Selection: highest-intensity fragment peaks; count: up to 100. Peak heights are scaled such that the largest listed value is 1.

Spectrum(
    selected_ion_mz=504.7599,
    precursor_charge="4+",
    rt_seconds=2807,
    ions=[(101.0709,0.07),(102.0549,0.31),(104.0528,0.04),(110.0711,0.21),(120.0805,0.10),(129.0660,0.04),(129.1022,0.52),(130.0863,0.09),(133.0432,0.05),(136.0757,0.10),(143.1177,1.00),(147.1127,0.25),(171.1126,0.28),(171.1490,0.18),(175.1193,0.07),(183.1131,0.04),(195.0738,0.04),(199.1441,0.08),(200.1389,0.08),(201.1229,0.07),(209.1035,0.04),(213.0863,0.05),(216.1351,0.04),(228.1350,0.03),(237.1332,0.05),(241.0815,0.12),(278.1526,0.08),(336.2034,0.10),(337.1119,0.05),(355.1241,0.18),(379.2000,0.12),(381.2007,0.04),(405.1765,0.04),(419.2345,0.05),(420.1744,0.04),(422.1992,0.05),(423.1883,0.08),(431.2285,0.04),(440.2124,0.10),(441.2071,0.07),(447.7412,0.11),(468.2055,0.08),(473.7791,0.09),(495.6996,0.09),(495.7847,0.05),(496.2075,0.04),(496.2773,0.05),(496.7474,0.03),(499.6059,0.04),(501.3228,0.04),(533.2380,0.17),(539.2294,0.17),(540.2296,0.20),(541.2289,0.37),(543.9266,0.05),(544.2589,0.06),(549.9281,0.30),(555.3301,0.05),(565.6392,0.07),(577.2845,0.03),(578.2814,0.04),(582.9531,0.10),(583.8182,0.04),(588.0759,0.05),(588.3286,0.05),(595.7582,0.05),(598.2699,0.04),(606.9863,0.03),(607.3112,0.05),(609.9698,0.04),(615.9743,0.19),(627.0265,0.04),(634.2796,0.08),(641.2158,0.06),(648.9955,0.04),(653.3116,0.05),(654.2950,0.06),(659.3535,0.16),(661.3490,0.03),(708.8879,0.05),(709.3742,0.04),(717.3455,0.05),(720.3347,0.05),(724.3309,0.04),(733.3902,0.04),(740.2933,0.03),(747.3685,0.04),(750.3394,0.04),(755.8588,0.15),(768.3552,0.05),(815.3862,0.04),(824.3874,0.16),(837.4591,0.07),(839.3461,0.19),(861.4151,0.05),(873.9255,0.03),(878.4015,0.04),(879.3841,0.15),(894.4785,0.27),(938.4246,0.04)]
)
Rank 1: AVVVHADSDDLGKGGHELS[Dehydrated]K [low]; alternatively AVVVHADSDDLGKGGHE[Dehydrated]LSK [very low]
The fragments leave the site open.
Ion assignments, assuming the first:
- imm E, 102.0549
- imm H, 110.0711
- y1-18, 129.1022
- y1-17, 130.0863
- a2, 143.1177
- y1, 147.1127
- b2, 171.1126
- y2, 216.1351
- int. VVH, 336.2034
- b8-18^2, 381.2007
- y8^2, 419.2345
- y9^2, 447.7412
- y16^3, 549.9281
- y17^3, 582.9531
- y18^3, 615.9743
- y19^3, 648.9955
- y14^2, 720.3347
- y15^2, 755.8588
- y16-18^2, 815.3862
- y16^2, 824.3874
- y8, 837.4591
- y17^2, 873.9255
- y9, 894.4785

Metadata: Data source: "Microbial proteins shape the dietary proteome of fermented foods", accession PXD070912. Sample conditions: material: tempeh; extract: SDS lysate, S-Trap tryptic peptides. Cleaved with trypsin. Data were collected with HCD fragmentation on Orbitrap Exploris 480.